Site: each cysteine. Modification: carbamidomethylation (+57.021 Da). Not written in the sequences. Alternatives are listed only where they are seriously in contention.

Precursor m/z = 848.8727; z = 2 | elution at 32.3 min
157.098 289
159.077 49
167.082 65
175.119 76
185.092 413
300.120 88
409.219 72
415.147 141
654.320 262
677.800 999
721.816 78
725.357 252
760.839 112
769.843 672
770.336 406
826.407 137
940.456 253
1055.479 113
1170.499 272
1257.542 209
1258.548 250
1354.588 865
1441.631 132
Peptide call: SAPSPSDDNTASSAYAR
Probability correct: 99%
Modifications: none
Error: -1.6 ppm
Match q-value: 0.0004
Protein match: Uncharacterized protein (THAPSDRAFT_269759, B8CCD1)
Observed mass: 1695.731 Da
Order not shown by the fragments: S1-A2, S12-A14, Y15-A16
Assignments: 175.119 (y1) | 409.219 (y3) | 654.320 (y6) | 725.357 (y7) | 826.407 (y8) | 940.456 (y9) | 1055.479 (y10) | 1170.499 (y11) | 1257.542 (y12) | 1354.588 (y13) | 677.800 (y13++) | 1441.631 (y14) | 769.843 (y15++) | 159.077 (b2) | 760.839 (y15-H2O++) | 157.098 (internal-PS-CO) | 167.082 (internal-PS-H2O) | 185.092 (internal-PS) | 300.120 (internal-PSD) | 415.147 (internal-PSDD) | 1258.548 (y12 iso1)

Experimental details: Experimental condition: organism: Thalassiosira pseudonana; strain: CCMP1335; material: whole cells; treatment: cobalt added (no zinc); time: log phase; medium: EDTA-buffered trace metal seawater medium. Proteins were digested with trypsin. Instrument for these spectra: Q Exactive.